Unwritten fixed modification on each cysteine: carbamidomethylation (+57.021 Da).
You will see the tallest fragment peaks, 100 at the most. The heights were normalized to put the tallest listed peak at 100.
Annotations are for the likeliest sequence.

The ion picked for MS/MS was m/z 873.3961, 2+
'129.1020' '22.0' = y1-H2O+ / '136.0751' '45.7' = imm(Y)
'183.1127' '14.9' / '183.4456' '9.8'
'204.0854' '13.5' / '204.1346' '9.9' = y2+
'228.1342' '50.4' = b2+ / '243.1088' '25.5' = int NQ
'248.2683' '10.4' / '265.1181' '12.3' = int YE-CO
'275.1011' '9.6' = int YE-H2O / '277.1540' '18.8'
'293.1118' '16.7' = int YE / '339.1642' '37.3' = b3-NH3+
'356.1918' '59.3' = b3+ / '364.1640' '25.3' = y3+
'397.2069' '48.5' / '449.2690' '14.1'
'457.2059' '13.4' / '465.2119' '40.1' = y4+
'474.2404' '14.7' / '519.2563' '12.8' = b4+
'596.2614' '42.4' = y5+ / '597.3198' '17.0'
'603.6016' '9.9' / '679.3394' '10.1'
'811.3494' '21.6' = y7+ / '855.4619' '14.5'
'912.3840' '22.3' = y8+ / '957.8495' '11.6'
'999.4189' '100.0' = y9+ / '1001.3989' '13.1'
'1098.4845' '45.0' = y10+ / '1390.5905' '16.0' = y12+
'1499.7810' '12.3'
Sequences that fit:
1) LNQYEVSTSQMTCGK [99%]
Modified residues: only the fixed ones | Formula: C71H116N20O27S2 | Calculated mass: 1744.7760 Da | Share of listed intensity explained: 71%

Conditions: The sample was sourced from Trichoplax sp. H2. Sample conditions: material: whole animals. Proteins were subjected to digestion with trypsin. These are HCD spectra acquired on Q Exactive.